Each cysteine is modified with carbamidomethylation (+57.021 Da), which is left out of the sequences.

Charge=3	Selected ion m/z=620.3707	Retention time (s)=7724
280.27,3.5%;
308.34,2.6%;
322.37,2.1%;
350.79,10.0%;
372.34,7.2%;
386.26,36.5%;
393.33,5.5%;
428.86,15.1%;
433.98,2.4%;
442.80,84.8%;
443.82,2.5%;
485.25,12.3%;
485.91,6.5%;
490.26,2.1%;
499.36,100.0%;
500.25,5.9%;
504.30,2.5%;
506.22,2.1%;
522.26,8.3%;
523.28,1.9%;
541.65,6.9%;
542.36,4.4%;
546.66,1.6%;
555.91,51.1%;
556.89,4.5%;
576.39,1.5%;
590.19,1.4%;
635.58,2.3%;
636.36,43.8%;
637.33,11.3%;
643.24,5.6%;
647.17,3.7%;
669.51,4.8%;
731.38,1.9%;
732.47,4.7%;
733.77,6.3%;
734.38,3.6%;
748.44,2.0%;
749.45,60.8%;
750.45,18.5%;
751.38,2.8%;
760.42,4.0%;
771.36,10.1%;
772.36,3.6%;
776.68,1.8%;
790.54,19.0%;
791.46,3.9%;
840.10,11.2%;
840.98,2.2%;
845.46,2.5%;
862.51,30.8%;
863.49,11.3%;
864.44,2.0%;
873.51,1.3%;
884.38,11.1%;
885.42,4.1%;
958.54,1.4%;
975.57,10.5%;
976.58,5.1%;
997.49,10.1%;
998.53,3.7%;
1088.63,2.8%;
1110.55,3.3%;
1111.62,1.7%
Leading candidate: DDR[Label:13C(6)]IHGALLILNELVR[Label:13C(6)]
Posterior probability: 0.99
Modified residues: a heavy SILAC label on R3 and a heavy SILAC label on R16; Elemental formula: C69[13C]12H139N25O24; Backbone bonds with an ion: 12 of 15; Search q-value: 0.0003; Measured neutral mass: 1858.090 Da
Peak assignments:
- b9²⁺, 499.36
- b8²⁺, 442.80
- y6, 749.45
- b10²⁺, 555.91
- y5, 636.36
- b7²⁺, 386.26
- y7, 862.51
- b14²⁺, 790.54
- y6 13C, 750.45
- y7 13C, 863.49
- y5 13C, 637.33
- b15²⁺, 840.10
- b8, 884.38
- y8, 975.57
- b9, 997.49
- b7, 771.36
- b6²⁺, 350.79
- y4, 522.26
- b5, 643.24
- y3, 393.33
- y8 13C, 976.58
- b12²⁺, 669.51
- y6-NH3, 732.47
- b8 13C, 885.42
- b9 13C, 998.53
- b7 13C, 772.36
- y2, 280.27
- b10, 1110.55
- y9, 1088.63
- y4-H2O, 504.30
- y7-NH3, 845.46
- b4, 506.22
- y4 13C, 523.28
- b10 13C, 1111.62

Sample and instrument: Source organism: Homo sapiens. Experimental condition: strain: RPE-1; material: cell lysate; extract: GFP nanotrap immunoprecipitation; silac channels: GFP (light), GFP-SNX3 (medium), GFP-SNX12 (heavy). The proteins had been digested by trypsin. Fragment spectra were generated by CID and measured on LTQ Orbitrap Velos. Expect fragment mass errors of up to 0.5 m/z.